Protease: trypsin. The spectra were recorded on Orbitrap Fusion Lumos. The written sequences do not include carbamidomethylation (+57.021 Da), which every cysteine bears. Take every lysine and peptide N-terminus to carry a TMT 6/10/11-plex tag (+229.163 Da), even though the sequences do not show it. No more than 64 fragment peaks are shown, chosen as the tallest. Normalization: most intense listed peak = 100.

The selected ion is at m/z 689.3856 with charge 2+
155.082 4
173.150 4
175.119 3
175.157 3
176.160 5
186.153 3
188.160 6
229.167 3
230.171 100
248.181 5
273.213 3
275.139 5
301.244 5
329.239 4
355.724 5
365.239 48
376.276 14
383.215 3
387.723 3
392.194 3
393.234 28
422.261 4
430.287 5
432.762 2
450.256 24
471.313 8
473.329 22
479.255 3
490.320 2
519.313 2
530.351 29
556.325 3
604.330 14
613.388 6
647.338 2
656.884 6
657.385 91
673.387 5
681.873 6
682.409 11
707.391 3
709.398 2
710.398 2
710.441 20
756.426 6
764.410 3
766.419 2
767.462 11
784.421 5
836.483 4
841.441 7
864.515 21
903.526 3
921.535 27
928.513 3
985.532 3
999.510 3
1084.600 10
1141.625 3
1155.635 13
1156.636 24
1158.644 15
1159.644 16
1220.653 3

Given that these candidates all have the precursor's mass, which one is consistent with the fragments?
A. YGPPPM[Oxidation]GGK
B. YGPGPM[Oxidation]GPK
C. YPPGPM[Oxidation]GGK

B = YGPGPM[Oxidation]GPK.

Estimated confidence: 99%
Identified fragments: 376.276 -> y1 | 473.329 -> y2 | 530.351 -> y3 | 387.723 -> y5^2+ | 928.513 -> y7 | 985.532 -> y8 | 393.234 -> b1 | 450.256 -> b2 | 604.330 -> b4 | 613.388 -> y4-CH4SO | 710.441 -> y5-CH4SO | 355.724 -> y5-CH4SO^2+ | 767.462 -> y6-CH4SO | 864.515 -> y7-CH4SO | 921.535 -> y8-CH4SO | 784.421 -> b6-CH4SO | 841.441 -> b7-CH4SO | 365.239 -> a1 | 422.261 -> a2 | 519.313 -> a3 | 657.385 -> prec-CH4SO^2+ | 230.171 -> cleaved tag